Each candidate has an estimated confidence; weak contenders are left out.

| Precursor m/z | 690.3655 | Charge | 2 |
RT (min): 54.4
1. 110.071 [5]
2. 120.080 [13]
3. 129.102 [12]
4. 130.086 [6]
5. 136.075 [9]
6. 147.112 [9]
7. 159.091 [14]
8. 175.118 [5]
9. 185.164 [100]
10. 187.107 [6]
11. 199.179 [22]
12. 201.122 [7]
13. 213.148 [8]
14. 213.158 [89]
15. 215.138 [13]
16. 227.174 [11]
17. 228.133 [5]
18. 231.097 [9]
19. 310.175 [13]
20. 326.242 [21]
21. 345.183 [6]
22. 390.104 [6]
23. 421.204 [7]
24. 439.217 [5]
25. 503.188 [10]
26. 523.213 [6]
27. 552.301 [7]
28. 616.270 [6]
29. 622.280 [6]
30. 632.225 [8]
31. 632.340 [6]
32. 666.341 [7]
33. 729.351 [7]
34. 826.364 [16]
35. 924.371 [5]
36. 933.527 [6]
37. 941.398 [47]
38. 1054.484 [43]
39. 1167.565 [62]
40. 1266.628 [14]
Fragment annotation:
y(1)	147.112
y(2)	310.175
y(3)	439.217
y(4)	552.301
y(5)	666.341
y(6)	826.364
y(7)	941.398
y(8)	1054.484
y(9)	1167.565
y(10)	1266.628
b(2)	213.158
b(3)	326.242
y(1)-H2O	129.102
y(1)-NH3	130.086
y(3)-H2O	421.204
y(7)-NH3	924.371
a(2)	185.164
internal LL-CO	199.179
internal LL	227.174
internal NL	228.133
internal DC[Carbamidomethyl]N	390.104
internal LDC[Carbamidomethyl]N	503.188
Y immonium	136.075
Proposed sequence: IVLLDC[Carbamidomethyl]NLEYK
P(correct): 99%
Modifications: carbamidomethylation on C6
Calculated mass: 1378.7166 Da
Bonds covered: 10 of 10
Protein match: T-complex protein 1 subunit gamma (LOC116306122, A0A6P8IY04)
Residues: 235-245
Neutral mass: 1378.716 Da
Order not fixed by the main ion series: none

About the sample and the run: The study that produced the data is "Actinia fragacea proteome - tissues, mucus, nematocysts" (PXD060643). The sample was taken from Actinia fragacea. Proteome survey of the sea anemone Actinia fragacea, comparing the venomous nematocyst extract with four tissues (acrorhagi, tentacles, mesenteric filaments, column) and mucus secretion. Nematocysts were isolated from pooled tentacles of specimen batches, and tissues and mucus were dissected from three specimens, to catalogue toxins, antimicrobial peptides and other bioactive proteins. Conditions of this sample: extract: SDT buffer protein extract, trypsin digest. Proteolytic enzyme: trypsin. Instrument for these spectra: Q Exactive HF.